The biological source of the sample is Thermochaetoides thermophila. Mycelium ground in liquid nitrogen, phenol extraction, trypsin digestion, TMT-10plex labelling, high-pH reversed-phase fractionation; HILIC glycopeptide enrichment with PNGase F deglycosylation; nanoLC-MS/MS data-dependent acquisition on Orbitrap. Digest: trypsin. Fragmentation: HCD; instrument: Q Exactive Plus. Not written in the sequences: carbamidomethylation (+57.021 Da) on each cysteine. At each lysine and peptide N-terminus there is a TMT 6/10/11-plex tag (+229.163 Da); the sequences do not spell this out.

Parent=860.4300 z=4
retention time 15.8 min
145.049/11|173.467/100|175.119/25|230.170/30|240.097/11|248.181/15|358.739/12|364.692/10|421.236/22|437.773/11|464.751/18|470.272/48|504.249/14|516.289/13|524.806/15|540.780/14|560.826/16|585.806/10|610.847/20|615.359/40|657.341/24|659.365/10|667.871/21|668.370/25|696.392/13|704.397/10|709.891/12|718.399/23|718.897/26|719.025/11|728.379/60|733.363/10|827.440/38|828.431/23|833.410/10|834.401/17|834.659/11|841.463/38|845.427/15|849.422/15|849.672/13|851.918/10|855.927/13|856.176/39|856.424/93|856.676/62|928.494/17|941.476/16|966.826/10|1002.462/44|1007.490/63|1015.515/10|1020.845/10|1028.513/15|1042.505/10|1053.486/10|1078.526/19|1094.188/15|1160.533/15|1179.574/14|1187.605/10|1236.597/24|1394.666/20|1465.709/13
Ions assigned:
y1+ 175.119
y4+ 516.289
y5+ 615.359
y7+ 827.440
y8+ 941.476
y9+ 1028.513
y17++ 1002.462
y20++ 1160.533
b2++ 358.739
b4++ 437.773
b6++ 524.806
b8++ 610.847
b9++ 667.871
b10++ 718.399
prec-H2O++++ 855.927
prec-NH3++++ 856.176
intact tag 230.170
b9++ isotope 668.370
b10++ isotope 718.897
prec-NH3++++ isotope 856.424
prec-NH3++++ 2nd isotope 856.676
What it could be:
- KEASSSATNTPTNEQQQQSNPDVNLNR with a sodium ion in place of a proton (+21.982 Da) (unlocalised) (confidence 0.90)
Protein match: COP9 signalosome complex subunit 6 (CTHT_0037820, G0S874) | Organism: Chaetomium thermophilum